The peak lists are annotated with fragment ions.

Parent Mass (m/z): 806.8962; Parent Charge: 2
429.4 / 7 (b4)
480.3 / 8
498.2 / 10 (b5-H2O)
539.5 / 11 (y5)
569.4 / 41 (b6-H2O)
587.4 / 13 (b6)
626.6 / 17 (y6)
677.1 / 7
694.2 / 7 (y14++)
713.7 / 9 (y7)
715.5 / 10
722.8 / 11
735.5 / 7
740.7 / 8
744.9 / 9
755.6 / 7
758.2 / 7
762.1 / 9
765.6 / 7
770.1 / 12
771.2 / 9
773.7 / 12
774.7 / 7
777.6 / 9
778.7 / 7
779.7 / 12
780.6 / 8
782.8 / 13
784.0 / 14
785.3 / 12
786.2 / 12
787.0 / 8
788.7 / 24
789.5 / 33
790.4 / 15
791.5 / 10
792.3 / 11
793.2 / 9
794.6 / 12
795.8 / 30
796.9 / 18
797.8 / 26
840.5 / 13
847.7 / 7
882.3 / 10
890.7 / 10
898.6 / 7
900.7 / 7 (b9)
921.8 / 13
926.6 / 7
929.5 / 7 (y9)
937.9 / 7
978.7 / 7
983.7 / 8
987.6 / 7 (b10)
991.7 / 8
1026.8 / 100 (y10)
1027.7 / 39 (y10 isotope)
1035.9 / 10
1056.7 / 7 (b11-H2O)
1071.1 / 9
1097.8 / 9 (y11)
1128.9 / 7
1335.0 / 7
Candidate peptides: {"[+42.0106]-AIDSSAPSESSPIGPR": "99%"}
PTMs: acetylation on the N-terminus | Chemical formula: C67H109N19O27 | Precursor error: +2.4 ppm | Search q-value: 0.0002 | From protein: Acetyl-CoA C-acetyltransferase (SELMODRAFT_146037, D8RD07) | Residues: 2-17 | Measured neutral mass: 1611.778 Da | Residues the ladder does not order: A1-I2, D3-S4, S8-E9, P12-R16

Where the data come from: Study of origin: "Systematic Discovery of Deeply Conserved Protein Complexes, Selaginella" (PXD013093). The specimen is from Selaginella moellendorffii. The sample: run type: fraction series; material: green tissue; extract: native protein extract, size exclusion chromatography; fraction: SEC fraction 20. Cleaved with trypsin. Mass spectrometer used: Orbitrap Fusion Lumos. Fragment m/z values are accurate only to about 0.5.